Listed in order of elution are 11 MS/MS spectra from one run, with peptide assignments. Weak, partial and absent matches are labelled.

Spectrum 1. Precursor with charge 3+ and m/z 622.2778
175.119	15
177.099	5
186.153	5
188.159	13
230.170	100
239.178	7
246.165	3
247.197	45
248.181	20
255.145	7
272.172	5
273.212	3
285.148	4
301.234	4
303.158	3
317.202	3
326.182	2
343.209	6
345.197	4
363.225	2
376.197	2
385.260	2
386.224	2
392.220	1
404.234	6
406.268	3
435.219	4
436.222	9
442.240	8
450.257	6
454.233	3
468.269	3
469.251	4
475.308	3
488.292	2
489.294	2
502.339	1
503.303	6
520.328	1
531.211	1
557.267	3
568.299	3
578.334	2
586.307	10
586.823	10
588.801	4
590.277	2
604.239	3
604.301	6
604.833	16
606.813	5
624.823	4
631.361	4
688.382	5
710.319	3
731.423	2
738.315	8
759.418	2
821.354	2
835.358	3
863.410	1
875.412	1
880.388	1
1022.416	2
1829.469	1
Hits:
1) (tmt)-SSVQGASS(ph)REGS(ph)PAR (45%)
2) (tmt)-SSVQGAS(ph)SREGS(ph)PAR (40%)
These differ only in where the modification sits.
From protein: BAG family molecular chaperone regulator 3 (BAG3, O95817)
Precursor neutral mass: 1863.812 Da
Fragment assignments (best match): 230.170 tag ion, 175.119 y1, 343.209 y3, 503.303 b3, 404.234 b2, 688.382 b5, 631.361 b4, 469.251 y5-H3PO4, 475.308 a3, 317.202 b1, 759.418 b6, 326.182 y3-NH3, 731.423 a6, 386.224 b2-H2O

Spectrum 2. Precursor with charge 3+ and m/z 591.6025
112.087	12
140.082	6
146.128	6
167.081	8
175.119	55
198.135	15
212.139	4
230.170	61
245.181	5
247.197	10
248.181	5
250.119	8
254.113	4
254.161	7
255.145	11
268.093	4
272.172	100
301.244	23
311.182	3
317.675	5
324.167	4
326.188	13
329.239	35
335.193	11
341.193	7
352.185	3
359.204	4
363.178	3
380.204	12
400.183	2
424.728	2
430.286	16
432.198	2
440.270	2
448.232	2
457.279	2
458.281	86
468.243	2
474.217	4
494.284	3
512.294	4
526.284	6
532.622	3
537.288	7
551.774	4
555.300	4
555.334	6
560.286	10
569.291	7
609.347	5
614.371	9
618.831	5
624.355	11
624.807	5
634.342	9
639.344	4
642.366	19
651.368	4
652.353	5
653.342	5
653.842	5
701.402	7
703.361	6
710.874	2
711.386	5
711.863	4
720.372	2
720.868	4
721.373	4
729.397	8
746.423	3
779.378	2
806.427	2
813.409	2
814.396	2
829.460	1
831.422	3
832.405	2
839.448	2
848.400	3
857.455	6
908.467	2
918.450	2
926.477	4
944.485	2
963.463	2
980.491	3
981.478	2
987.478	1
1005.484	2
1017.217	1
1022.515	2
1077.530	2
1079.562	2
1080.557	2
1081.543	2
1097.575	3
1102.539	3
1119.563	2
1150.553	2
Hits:
1) (tmt)-VEPSSQS(ph)PGRS(ph)PR (99%)
Matched intensity: 64%
Bonds covered: 8 of 12
From protein: ELKS/Rab6-interacting/CAST family member 1 (ERC1, Q8IUD2)
Precursor neutral mass: 1771.786 Da
Fragment assignments: 272.172 y2, 458.281 b2, 230.170 tag ion, 175.119 y1, 329.239 b1, 301.244 a1, 642.366 b4, 430.286 a2, 326.188 y6-H3PO4++, 112.087 Imm-R-NH3, 624.355 b4-H2O, 255.145 y2-NH3, 614.371 a4, 729.397 b5, 254.161 y2-H2O, 341.193 y3-H3PO4, 701.402 a5, 555.334 b3, 857.455 b6, 618.831 b10-H3PO4++, 711.386 b5-H2O, 651.368 y6-H3PO4, 926.477 b7-H3PO4, 311.182 PGR internal, 1080.557 b9-H3PO4, 839.448 b6-H2O, 440.270 b2-H2O, 400.183 PSSQ internal, 829.460 a6

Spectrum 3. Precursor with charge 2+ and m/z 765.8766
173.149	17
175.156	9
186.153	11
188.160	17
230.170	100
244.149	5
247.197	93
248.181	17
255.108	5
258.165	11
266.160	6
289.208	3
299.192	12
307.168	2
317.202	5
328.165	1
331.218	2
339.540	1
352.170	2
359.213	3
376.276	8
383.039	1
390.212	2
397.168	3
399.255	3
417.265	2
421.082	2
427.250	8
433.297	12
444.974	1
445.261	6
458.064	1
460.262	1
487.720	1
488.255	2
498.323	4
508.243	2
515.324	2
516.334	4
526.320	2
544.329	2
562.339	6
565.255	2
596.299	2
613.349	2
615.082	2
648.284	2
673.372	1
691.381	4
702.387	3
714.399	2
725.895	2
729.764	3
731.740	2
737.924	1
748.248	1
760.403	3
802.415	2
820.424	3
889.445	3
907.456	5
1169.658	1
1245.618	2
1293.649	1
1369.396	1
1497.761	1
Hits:
1) (tmt)-S(ph)QVSEEEGK(tmt) (75%)
2) (tmt)-SQVS(ph)EEEGK(tmt) (15%)
These differ only in where the modification sits.
From protein: Protein 4.1 (EPB41, P11171)
Precursor neutral mass: 1529.739 Da
Fragment assignments (best match): 230.170 tag ion, 433.297 y2, 376.276 y1, 427.250 b2-H3PO4, 562.339 y3, 907.456 y6, 691.381 y4, 820.424 y5, 397.168 b1, 889.445 y6-H2O, 613.349 b4-H3PO4, 544.329 y3-H2O, 802.415 y5-H2O, 596.299 a3, 526.320 b3-H3PO4, 673.372 y4-H2O

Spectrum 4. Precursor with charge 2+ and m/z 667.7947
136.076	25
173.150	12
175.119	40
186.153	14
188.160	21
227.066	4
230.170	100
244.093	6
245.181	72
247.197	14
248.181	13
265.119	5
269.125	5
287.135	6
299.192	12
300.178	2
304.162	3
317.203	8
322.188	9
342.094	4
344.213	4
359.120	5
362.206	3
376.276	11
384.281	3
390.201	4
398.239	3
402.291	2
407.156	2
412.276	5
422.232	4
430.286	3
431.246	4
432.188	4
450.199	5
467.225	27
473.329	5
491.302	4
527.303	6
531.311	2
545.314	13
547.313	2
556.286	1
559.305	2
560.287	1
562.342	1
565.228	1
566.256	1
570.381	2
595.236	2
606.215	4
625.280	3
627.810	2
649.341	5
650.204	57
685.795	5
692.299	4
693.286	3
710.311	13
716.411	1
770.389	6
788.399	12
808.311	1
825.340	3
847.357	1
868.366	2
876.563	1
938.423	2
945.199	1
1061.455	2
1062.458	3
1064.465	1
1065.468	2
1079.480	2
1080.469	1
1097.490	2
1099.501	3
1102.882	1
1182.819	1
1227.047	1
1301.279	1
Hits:
1) (tmt)-S(ph)IDQDYER (99%)
Matched intensity: 40%
Bonds covered: 6 of 7
From protein: Tight junction protein 2 (TJP2, Q9UDY2)
Precursor neutral mass: 1333.575 Da
Fragment assignments: 230.170 tag ion, 175.119 y1, 467.225 y3, 136.076 Imm-Y, 710.311 y5, 527.303 b3-H3PO4, 770.389 b5-H3PO4, 287.135 y2-NH3, 359.120 DQD internal, 412.276 b2-H3PO4, 450.199 y3-NH3, 692.299 y5-H2O, 825.340 y6, 693.286 y5-NH3, 625.280 b3, 304.162 y2, 407.156 QDY internal, 938.423 y7, 868.366 b5, 565.228 y4-NH3, 808.311 y6-NH3

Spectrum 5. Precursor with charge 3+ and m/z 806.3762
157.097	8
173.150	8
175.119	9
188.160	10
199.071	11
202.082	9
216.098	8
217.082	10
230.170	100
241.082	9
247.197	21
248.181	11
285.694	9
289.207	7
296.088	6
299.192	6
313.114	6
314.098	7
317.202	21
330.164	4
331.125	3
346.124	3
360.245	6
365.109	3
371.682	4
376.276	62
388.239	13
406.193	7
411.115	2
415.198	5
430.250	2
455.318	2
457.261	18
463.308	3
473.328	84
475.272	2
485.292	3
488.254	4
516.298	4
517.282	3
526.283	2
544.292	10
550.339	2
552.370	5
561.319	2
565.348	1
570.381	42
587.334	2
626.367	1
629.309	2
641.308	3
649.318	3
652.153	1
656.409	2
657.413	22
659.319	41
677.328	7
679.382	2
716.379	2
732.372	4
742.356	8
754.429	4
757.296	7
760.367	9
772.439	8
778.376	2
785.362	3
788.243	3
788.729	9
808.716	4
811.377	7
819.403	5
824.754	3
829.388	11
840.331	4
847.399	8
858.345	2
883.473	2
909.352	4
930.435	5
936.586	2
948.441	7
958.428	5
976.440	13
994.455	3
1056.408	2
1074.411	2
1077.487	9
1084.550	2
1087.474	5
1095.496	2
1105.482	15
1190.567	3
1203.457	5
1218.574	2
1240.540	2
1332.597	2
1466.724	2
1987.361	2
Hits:
1) (tmt)-SASS(ph)DTSEELNSQDSPPK(tmt) (80%)
2) (tmt)-SAS(ph)SDTSEELNSQDSPPK(tmt) (15%)
These differ only in where the modification sits.
From protein: Na(+)/H(+) exchange regulatory cofactor NHE-RF1 (NHERF1, O14745)
Precursor neutral mass: 2416.107 Da
Fragment assignments (best match): 230.170 tag ion, 473.328 y2, 376.276 y1, 570.381 y3, 659.319 b5-H3PO4, 657.413 y4, 317.202 b1, 457.261 b3-H2O, 1105.482 b9-H3PO4, 976.440 b8-H3PO4, 388.239 b2, 199.071 DT-H2O internal, 544.292 b4-H3PO4, 217.082 DT internal, 760.367 b6-H3PO4, 202.082 NS internal, 285.694 y3++, 772.439 y5, 847.399 b7-H3PO4, 216.098 SQ internal, 757.296 b5, 289.207 a1, 360.245 a2, 313.114 SQD-H2O internal, 552.370 y3-H2O, 1203.457 b9, 754.429 y5-H2O, 840.331 b6-H2O, 331.125 SQD internal, 346.124 SEE internal, 475.272 b3, 858.345 b6, 455.318 y2-H2O, 883.473 y6-NH3, 1074.411 b8, 1056.408 b8-H2O, 1218.574 b10-H3PO4, 1084.550 y8-NH3

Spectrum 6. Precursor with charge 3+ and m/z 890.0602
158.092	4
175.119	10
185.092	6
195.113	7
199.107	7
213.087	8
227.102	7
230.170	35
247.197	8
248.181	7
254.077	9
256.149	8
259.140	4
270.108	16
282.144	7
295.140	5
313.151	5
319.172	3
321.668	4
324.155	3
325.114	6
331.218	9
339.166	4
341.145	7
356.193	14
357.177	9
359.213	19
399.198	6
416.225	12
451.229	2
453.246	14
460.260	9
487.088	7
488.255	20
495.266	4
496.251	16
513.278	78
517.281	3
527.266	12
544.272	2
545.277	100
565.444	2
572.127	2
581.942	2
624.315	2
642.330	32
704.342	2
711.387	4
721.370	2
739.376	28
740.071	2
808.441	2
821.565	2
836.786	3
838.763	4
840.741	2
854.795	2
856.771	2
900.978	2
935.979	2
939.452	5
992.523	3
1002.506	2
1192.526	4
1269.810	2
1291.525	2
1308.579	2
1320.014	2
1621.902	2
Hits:
1) (tmt)-EEGPPPPS(ph)PDGASSDAEPEPPSGR (45%)
2) (tmt)-EEGPPPPSPDGASS(ph)DAEPEPPSGR (30%)
3) (tmt)-EEGPPPPSPDGAS(ph)SDAEPEPPSGR (25%)
These differ only in where the modification sits.
From protein: Structural maintenance of chromosomes protein 4 (SMC4, Q9NTJ3)
Precursor neutral mass: 2667.159 Da
Fragment assignments (best match): 545.277 b3, 513.278 y5, 230.170 tag ion, 642.330 b4, 739.376 b5, 488.255 b2, 359.213 b1, 270.108 PDG internal, 496.251 y5-NH3, 527.266 b3-H2O, 416.225 y4, 175.119 y1, 331.218 a1, 460.260 a2, 213.087 PD internal, 199.107 EP-CO internal, 227.102 EP internal, 195.113 PP internal, 282.144 PPS internal, 341.145 PDGA internal, 185.092 PS internal, 399.198 y4-NH3, 313.151 y6-NH3++, 939.452 y9, 158.092 y1-NH3, 495.266 y5-H2O, 711.387 a5, 339.166 PPSG internal, 517.281 a3, 324.155 PEP internal, 319.172 y3, 624.315 b4-H2O, 1002.506 b8-H3PO4, 721.370 b5-H2O

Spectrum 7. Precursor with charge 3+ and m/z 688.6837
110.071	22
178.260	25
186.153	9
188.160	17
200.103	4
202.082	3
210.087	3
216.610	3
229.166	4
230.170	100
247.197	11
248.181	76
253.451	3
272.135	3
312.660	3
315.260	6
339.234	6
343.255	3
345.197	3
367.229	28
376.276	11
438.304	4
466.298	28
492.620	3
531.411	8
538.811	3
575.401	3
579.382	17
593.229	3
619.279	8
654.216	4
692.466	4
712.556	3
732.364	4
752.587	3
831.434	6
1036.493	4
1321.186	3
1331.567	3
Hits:
1) (tmt)-HVILS(ph)GSTEVISNEGGR (35%)
2) (tmt)-HVILSGS(ph)TEVISNEGGR (30%)
3) (tmt)-HVILSGST(ph)EVISNEGGR (20%)
These differ only in where the modification sits.
From protein: Inactive tyrosine-protein kinase PEAK1 (PEAK1, Q9H792)
Precursor neutral mass: 2063.029 Da
Fragment assignments (best match): 230.170 tag ion, 367.229 b1, 466.298 b2, 110.071 Imm-H, 579.382 b3, 619.279 y6, 339.234 a1, 831.434 y8, 732.364 y7, 438.304 a2, 692.466 b4, 272.135 y3-NH3

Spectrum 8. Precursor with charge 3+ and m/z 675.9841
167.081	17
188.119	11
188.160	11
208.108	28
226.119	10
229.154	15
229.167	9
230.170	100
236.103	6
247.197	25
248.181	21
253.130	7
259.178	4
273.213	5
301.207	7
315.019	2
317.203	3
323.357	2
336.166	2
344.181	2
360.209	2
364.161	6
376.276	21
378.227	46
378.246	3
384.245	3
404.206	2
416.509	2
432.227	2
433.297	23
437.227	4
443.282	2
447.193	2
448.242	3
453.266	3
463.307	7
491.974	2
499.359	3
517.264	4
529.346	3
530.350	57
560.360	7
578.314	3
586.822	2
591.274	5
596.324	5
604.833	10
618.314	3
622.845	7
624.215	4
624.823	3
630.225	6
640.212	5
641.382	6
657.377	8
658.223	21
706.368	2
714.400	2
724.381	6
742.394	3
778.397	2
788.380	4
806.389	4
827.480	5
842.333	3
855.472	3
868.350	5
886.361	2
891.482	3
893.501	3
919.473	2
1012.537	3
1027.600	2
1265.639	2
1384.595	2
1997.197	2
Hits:
1) (tmt)-AM(ox)S(ph)TTSISS(ph)PQPGK(tmt) (40%)
2) (tmt)-AM(ox)S(ph)TTSIS(ph)SPQPGK(tmt) (15%)
3) (tmt)-AM(ox)ST(ph)TSISS(ph)PQPGK(tmt) (15%)
4) (tmt)-AM(ox)STTS(ph)ISS(ph)PQPGK(tmt) (5%)
These differ only in where the modification sits.
Precursor neutral mass: 2024.930 Da
Fragment assignments (best match): 230.170 tag ion, 530.350 y3, 433.297 y2, 376.276 y1, 301.207 b1, 641.382 y4-NH3, 273.213 a1, 517.264 b3-H3PO4, 806.389 b6-H3PO4, 618.314 b4-H3PO4, 448.242 b2, 384.245 b2-CH4SO, 886.361 b6-H2O, 919.473 b7-H3PO4

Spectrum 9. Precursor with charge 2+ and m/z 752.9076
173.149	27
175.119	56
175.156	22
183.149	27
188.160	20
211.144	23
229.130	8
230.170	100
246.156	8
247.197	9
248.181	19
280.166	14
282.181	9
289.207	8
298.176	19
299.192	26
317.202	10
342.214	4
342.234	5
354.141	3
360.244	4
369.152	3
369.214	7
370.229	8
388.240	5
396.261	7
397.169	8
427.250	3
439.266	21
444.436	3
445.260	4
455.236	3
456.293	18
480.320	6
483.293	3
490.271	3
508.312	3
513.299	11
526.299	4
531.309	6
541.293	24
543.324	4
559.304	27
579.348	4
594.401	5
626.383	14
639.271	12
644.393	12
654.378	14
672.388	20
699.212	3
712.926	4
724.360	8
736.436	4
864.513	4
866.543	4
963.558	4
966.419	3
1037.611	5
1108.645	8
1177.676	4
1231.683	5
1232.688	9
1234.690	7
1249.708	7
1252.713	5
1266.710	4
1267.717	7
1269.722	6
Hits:
1) (tmt)-S(ph)AGNIPLSPLAR (99%)
Matched intensity: 48%
Bonds covered: 7 of 11
From protein: Microtubule-associated serine/threonine-protein kinase 4 (MAST4, O15021)
Precursor neutral mass: 1503.801 Da
Fragment assignments: 230.170 tag ion, 175.119 y1, 541.293 b4-H3PO4, 439.266 y4-NH3, 298.176 PLS internal, 456.293 y4, 654.378 b5-H3PO4, 280.166 PLS-H2O internal, 639.271 b4, 282.181 PLA internal, 229.130 y2-NH3, 1108.645 y11, 370.229 b2-H3PO4, 397.169 b1, 246.156 y2, 369.214 SPLA internal, 1037.611 y10, 526.299 y5-NH3, 866.543 y8, 579.348 PLSPLA internal, 736.436 y7-NH3, 342.214 y3-NH3, 864.513 b7-H3PO4, 963.558 y9-NH3, 543.324 y5, 427.250 b3-H3PO4, 508.312 PLSPL internal

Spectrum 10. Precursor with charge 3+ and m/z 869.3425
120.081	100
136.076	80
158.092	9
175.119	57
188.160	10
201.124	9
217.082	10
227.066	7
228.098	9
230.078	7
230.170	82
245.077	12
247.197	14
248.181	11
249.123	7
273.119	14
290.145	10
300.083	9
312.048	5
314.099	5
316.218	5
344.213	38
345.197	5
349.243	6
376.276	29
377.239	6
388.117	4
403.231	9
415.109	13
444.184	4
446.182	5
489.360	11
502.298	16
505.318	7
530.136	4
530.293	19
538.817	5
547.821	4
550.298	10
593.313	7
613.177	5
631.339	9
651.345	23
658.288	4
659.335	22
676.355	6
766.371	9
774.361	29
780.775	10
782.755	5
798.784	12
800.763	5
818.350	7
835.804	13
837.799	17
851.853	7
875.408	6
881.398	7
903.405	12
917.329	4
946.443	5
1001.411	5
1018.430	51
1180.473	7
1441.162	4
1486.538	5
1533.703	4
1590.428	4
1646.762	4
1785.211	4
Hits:
1) (tmt)-NWEDEDFYDS(ph)DDDTFLDR (70%)
2) (tmt)-NWEDEDFY(ph)DSDDDTFLDR (30%)
These differ only in where the modification sits.
From protein: Kanadaptin (SLC4A1AP, Q9BWU0)
Precursor neutral mass: 2605.006 Da
Fragment assignments (best match): 120.081 Imm-F, 230.170 tag ion, 136.076 Imm-Y, 175.119 y1, 1018.430 b6, 344.213 b1, 774.361 b4, 651.345 y5, 659.335 b3, 530.293 b2, 502.298 a2, 273.119 y2-NH3, 903.405 b5, 245.077 ED internal, 550.298 y4, 217.082 DT internal, 290.145 y2, 158.092 y1-NH3, 631.339 a3, 766.371 y6, 403.231 y3, 249.123 TF internal, 227.066 ED-H2O internal, 881.398 y7, 1180.473 y10-H3PO4, 875.408 a5, 316.218 a1, 1001.411 b6-NH3

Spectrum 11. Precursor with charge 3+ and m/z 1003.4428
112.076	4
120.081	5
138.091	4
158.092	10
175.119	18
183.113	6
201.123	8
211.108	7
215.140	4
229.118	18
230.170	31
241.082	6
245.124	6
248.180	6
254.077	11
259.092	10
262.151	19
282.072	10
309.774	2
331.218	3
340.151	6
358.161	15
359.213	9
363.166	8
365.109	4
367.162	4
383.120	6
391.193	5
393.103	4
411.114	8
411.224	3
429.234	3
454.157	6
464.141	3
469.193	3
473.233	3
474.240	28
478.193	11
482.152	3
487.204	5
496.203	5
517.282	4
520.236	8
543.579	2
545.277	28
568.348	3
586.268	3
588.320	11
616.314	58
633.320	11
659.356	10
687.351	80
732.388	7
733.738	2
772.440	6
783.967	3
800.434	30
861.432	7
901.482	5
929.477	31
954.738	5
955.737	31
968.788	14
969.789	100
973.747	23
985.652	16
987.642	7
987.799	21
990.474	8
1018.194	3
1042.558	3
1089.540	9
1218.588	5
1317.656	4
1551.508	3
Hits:
1) (tmt)-EDAAALELS(ph)S(ph)DEAVEVEEVIEESR (99%)
Matched intensity: 59%
Bonds covered: 19 of 23
From protein: Caveolae-associated protein 1 (CAVIN1, Q6NZI2)
Precursor neutral mass: 3007.307 Da
Fragment assignments: 687.351 b5, 616.314 b4, 230.170 tag ion, 929.477 b7, 800.434 b6, 474.240 b2, 545.277 b3, 262.151 y2, 229.118 VE internal, 175.119 y1, 358.161 EVE internal, 633.320 y5, 588.320 a4, 259.092 EE internal, 659.356 a5, 158.092 y1-NH3, 1089.540 y9, 359.213 b1, 201.123 VE-CO internal, 990.474 y8, 520.236 y4, 861.432 y7, 211.108 VE-H2O internal, 732.388 y6, 340.151 EVE-H2O internal, 241.082 EE-H2O internal, 772.440 a6, 245.124 y2-NH3, 901.482 a7, 391.193 y3, 1218.588 y10, 487.204 EVEE internal, 1317.656 y11, 517.282 a3, 1042.558 b8, 331.218 a1

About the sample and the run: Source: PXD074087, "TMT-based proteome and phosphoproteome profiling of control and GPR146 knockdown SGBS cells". The sample derives from Homo sapiens. The study asks how the orphan receptor GPR146 shapes protein abundance and phosphorylation signalling in human SGBS preadipocytes. Control and GPR146 knockdown cells (three replicates each) were multiplexed with TMT6plex and analysed as total proteome input and as TiO2-enriched phosphopeptides, each fractionated by high-pH reversed phase. Urea lysis, TCEP/chloroacetamide, Lys-C/trypsin digestion, HLB desalting; TiO2 phosphopeptide enrichment; TMT6plex labelling, pooling, high-pH RP fractionation; nLC1000 with 50 cm EasySpray C18, 70 min gradient, Orbitrap Fusion Lumos DDA positive mode, HCD. Recorded for this sample: strain: SGBS; material: preadipocyte cells; extract: TiO2-enriched phosphopeptides; multiplexed conditions: control and GPR146 knockdown, 3 replicates each. Enzyme used for proteolysis: trypsin. These are HCD spectra acquired on Orbitrap Fusion Lumos.